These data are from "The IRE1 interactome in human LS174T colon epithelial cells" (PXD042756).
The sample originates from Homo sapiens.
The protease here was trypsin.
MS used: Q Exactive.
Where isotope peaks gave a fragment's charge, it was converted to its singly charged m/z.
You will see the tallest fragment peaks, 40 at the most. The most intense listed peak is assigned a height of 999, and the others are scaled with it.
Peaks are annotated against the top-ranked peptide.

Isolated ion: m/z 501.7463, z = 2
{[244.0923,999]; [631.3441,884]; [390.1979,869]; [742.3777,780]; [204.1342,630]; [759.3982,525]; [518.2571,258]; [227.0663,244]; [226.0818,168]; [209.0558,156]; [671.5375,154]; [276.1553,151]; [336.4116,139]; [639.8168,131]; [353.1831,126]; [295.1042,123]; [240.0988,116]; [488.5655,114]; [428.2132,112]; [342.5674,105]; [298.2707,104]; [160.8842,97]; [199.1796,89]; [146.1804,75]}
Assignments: 204.1342 y2+ | 390.1979 y4+ | 518.2571 y5+ | 631.3441 y6+ | 759.3982 y7+ | 244.0923 b2+ | 742.3777 y7-NH3+ | 226.0818 b2-H2O+ | 227.0663 b2-NH3+ | 428.2132 internal LQGE
Best hit: DQQLQGEGK
Match confidence: secure
Monoisotopic mass: 1001.4778 Da; Error: +0.3 ppm; Intensity explained: 76%; Protein match: SERPINE1 mRNA-binding protein 1 (SERBP1, Q8NC51); Position in protein: 114-122; Protein's organism: Homo sapiens; Measured neutral mass: 1001.478 Da; Stretches of unproven order: D1-Q2, G6-E7, G8-K9